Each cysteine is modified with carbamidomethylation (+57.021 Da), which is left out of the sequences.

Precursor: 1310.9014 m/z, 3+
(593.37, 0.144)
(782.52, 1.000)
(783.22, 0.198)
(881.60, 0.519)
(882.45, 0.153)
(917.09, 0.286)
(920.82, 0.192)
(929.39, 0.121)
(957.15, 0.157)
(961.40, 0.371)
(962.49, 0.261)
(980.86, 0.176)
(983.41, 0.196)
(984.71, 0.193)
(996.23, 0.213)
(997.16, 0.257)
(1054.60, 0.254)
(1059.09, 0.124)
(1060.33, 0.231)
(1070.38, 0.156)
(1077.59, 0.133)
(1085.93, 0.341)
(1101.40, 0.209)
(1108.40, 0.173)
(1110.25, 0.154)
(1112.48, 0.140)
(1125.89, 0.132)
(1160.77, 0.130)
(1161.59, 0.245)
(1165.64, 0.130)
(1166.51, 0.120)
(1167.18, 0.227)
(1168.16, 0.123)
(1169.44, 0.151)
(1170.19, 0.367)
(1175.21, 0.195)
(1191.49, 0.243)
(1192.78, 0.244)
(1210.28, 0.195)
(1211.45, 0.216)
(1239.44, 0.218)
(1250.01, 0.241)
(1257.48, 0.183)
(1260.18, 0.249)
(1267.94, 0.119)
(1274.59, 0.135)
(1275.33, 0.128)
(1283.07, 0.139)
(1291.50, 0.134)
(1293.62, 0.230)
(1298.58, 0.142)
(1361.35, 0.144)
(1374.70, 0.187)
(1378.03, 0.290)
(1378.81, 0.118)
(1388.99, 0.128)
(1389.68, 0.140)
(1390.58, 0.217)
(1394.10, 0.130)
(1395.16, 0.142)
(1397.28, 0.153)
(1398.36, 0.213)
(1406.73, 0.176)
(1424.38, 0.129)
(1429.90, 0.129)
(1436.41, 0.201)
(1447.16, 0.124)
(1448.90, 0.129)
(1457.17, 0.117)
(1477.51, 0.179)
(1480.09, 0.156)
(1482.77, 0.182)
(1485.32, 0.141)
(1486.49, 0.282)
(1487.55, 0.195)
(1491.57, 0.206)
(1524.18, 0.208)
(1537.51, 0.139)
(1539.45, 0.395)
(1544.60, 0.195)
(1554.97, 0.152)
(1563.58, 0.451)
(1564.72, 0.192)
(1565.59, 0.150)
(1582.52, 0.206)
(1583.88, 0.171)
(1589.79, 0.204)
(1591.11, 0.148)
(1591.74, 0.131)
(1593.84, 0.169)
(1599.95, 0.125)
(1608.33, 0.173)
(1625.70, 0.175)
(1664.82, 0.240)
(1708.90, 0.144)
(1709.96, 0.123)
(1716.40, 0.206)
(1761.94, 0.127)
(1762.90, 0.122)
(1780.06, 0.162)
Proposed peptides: {"NQMFSGAAGNSACTGQCVEQAPTPPASSYPAEYKPPC": "good"}
Mods: only the fixed ones
Elemental formula: C165H248N46O58S4
Calculated mass: 3929.6753 Da
Intensity explained: 25%
Backbone bonds with an ion: 10 of 36
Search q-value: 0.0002
Source protein: Uncharacterized protein (CHLRE_12g558750v5, A8JGW4)
Location: 87-123
Species: Chlamydomonas reinhardtii
Neutral mass: 3929.682 Da
Order not fixed by the main ion series: N1-A12, C13-Q16, C17-E19, Q20-A21, P24-A26, S28-Y29, P30-K34, P35-C37
Fragment ions: [(782.52, "y14^2"), (881.60, "y16^2"), (961.40, "y8"), (962.49, "y8 M+1"), (980.86, "y18^2"), (1085.93, "b21^2"), (1175.21, "y21^2"), (1211.45, "y10"), (1298.58, "y11"), (1398.36, "y25^2"), (1563.58, "y14"), (1564.72, "y14 M+1"), (1582.52, "b16"), (1664.82, "y15"), (1761.94, "y16"), (1762.90, "y16 M+1"), (1780.06, "b34^2")]

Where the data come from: Biological source: Chlamydomonas reinhardtii. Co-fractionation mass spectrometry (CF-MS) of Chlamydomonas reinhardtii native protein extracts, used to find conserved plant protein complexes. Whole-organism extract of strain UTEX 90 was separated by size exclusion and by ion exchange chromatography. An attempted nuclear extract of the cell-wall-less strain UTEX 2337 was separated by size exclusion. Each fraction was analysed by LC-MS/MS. Recorded for this sample: run type: fraction series; strain: UTEX 2337 (cell wall-less); material: whole cells; extract: nuclear extract (CelLytic PN kit); method: size exclusion fractionation (BioSep-SEC-s4000), Orbitrap Fusion; fraction: 14. Cleavage enzyme: trypsin. Expect fragment mass errors of up to 0.5 m/z.